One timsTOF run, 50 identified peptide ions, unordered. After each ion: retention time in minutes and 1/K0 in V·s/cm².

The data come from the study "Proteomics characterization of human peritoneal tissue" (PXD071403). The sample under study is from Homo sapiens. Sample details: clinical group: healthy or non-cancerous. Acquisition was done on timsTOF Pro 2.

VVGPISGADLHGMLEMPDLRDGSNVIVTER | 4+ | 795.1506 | 32.1 min | 0.984
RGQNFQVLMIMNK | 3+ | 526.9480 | 24.9 min | 0.794
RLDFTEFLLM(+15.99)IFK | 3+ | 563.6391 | 41.9 min | 0.842
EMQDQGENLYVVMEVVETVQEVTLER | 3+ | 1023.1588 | 42.0 min | 1.131
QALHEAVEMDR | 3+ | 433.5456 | 9.5 min | 0.748
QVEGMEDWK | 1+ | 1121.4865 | 16.0 min | 1.430
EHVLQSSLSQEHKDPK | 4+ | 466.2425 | 8.7 min | 0.783
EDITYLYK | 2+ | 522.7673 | 19.3 min | 0.828
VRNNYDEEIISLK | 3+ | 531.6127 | 19.0 min | 0.780
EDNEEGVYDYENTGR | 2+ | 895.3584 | 14.9 min | 1.006
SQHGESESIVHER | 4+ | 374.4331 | 5.5 min | 0.715
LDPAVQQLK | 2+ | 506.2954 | 12.3 min | 0.810
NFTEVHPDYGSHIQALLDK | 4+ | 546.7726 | 25.3 min | 0.860
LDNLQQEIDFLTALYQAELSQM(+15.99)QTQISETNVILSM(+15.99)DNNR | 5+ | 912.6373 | 41.9 min | 1.047
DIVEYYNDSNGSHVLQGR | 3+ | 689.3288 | 21.1 min | 0.929
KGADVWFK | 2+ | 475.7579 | 14.2 min | 0.790
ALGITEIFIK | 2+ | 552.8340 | 31.7 min | 0.850
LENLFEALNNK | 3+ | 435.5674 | 31.0 min | 0.719
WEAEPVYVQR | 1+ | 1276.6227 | 17.8 min | 1.547
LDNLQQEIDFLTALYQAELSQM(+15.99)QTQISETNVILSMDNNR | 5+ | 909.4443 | 41.9 min | 1.034
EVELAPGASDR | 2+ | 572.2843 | 10.4 min | 0.874
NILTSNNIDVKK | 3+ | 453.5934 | 13.6 min | 0.710
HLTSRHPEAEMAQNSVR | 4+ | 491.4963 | 6.7 min | 0.781
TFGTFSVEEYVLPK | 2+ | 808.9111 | 32.7 min | 1.067
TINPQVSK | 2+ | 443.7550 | 6.5 min | 0.742
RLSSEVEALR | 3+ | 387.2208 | 11.7 min | 0.692
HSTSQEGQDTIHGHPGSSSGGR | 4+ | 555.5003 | 4.9 min | 0.765
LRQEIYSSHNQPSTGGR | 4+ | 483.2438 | 7.1 min | 0.777
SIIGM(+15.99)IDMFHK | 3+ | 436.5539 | 27.3 min | 0.727
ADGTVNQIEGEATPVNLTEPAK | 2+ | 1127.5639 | 23.4 min | 1.194
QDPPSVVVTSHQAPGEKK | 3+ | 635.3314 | 8.3 min | 0.858
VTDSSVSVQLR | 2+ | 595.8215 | 13.3 min | 0.863
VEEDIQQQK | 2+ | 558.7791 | 6.3 min | 0.835
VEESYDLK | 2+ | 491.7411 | 10.3 min | 0.797
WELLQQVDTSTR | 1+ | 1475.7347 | 27.4 min | 1.540
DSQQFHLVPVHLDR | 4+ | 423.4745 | 21.2 min | 0.738
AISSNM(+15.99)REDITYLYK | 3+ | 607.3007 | 18.2 min | 0.798
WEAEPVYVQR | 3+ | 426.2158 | 17.9 min | 0.711
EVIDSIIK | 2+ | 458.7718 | 19.7 min | 0.782
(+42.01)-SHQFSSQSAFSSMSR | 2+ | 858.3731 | 19.4 min | 1.041
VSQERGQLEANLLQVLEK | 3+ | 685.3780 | 31.3 min | 0.842
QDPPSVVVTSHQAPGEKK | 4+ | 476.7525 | 8.3 min | 0.750
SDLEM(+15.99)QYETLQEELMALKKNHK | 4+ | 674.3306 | 30.5 min | 0.848
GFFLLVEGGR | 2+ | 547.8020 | 32.0 min | 0.831
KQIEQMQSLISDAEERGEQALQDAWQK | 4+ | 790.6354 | 37.3 min | 0.947
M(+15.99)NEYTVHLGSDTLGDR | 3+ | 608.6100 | 17.9 min | 0.790
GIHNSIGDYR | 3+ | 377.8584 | 9.0 min | 0.704
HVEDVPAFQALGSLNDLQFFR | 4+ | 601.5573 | 38.3 min | 0.841
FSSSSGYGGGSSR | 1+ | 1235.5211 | 7.1 min | 1.514
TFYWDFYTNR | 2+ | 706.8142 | 31.9 min | 0.959